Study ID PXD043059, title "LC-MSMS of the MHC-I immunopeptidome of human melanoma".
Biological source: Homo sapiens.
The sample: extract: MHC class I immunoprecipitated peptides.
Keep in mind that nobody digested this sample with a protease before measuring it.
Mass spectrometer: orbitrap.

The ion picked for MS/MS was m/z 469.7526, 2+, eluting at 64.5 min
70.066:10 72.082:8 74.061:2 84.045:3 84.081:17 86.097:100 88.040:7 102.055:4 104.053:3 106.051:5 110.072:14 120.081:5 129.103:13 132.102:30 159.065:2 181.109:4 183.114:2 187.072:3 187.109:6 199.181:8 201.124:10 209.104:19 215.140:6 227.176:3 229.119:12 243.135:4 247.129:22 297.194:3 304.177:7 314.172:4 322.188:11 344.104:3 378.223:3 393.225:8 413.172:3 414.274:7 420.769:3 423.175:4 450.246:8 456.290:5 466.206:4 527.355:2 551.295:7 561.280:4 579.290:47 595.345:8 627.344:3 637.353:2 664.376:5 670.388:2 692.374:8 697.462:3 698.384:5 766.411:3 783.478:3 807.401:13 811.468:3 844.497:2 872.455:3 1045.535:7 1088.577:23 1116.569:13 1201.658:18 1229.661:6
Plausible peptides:
* HAIAGELDL, 0.99
Modifications: none; Theoretical neutral mass: 937.4869 Da; Mass error: +4.0 ppm; Organism: Homo sapiens; Measured neutral mass: 937.491 Da
Assignments:
imm(L/I): 86.097
b6: 579.290
y1: 132.102
y2: 247.129
b2: 209.104
imm(H): 110.072
b8: 807.401
y2-H2O: 229.119
b3: 322.188
b7: 692.374
b4: 393.225
b5: 450.246
b3-H2O: 304.177
imm(D): 88.040
a6: 551.295
int EL-CO: 215.140
a7: 664.376
a2: 181.109
b6-H2O: 561.280
imm(E): 102.055
int EL: 243.135
imm(E-H2O): 84.045
int GE: 187.072